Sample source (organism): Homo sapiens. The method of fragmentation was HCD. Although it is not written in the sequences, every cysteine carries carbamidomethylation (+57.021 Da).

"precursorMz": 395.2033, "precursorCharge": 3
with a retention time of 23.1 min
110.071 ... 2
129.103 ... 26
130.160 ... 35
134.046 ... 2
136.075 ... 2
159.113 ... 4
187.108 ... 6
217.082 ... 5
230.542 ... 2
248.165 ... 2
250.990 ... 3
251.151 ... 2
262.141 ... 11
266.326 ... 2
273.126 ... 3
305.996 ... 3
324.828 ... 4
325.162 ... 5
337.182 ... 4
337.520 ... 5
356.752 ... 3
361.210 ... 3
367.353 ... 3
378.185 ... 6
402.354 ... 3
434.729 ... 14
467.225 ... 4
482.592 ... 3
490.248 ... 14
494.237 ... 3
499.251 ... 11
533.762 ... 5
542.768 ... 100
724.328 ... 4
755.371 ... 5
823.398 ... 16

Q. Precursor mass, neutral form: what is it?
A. The m/z less the proton mass (1.00728), all multiplied by 3, is 1182.588 Da.

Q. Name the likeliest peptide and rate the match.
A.
1. VSELHQEVKN[Deamidated], near certain

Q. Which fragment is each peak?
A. 542.768 -> y9++ | 823.398 -> b7 | 434.729 -> y7++ | 490.248 -> y4 | 262.141 -> y2 | 499.251 -> y8++ | 187.108 -> b2 | 378.185 -> y6++ | 533.762 -> y9-H2O++ | 217.082 -> int(SE) | 755.371 -> y6 | 159.113 -> a2 | 467.225 -> int(SELH) | 361.210 -> y3 | 494.237 -> int(HQEV) | 251.151 -> int(LH) | 110.071 -> immonium H | 134.046 -> y1

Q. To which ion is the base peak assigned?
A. The ion y9++ accounts for m/z 542.768: the last 9 residues (SELHQEVKN), charge 2+.

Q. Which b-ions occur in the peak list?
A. b2 and b7.

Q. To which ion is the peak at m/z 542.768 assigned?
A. m/z 542.768 is labelled y9++, which refers to the last 9 residues (SELHQEVKN), charge 2+.

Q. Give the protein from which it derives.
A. Protein kinase C and casein kinase substrate in neurons protein 1 (PACSIN1, Q9BY11), residues 94 to 103.